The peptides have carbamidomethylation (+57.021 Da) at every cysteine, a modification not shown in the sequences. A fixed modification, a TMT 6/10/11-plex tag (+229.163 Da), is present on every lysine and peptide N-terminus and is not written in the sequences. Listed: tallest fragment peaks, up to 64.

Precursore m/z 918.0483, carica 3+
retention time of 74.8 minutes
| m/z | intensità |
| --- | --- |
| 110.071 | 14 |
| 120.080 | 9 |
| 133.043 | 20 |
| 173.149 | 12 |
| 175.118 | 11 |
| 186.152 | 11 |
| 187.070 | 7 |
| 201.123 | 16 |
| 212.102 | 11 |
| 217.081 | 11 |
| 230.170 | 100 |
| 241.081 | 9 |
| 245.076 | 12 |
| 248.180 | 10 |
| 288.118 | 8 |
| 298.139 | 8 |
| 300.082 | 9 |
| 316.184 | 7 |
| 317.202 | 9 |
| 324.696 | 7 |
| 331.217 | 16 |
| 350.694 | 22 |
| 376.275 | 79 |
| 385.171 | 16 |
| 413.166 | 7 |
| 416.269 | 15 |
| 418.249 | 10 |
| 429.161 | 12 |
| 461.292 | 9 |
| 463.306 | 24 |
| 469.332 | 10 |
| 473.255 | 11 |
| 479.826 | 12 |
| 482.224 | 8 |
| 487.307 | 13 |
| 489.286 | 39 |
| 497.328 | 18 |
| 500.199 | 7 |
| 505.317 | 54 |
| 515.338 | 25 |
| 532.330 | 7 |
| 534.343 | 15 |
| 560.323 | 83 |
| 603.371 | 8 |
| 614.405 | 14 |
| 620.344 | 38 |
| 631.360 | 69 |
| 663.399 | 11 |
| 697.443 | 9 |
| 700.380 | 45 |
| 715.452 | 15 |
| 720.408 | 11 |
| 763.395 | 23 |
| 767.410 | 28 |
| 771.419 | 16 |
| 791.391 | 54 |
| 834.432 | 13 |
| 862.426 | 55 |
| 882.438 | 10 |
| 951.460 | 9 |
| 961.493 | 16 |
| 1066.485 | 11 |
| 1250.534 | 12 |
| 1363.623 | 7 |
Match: SVVVTLNDS[+79.9663]DDS[+79.9663]ES[+79.9663]DGEASK - likely or SVVVT[+79.9663]LNDS[+79.9663]DDSES[+79.9663]DGEASK - unlikely
The site of the modification is ambiguous.
Observed mass: 2751.123 Da
Peak labels under the best match: cleaved tag (230.17), y1 (376.28), b3 (515.34), y2 (463.31), b3-H2O (497.33), y3 (534.34), b5 (715.45), b2 (416.27), b4 (614.41), y5 (720.41), b1 (317.20), b5-H2O (697.44)

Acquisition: Source organism: Homo sapiens. Proteolytic enzyme: trypsin. Spectrometer: Q Exactive.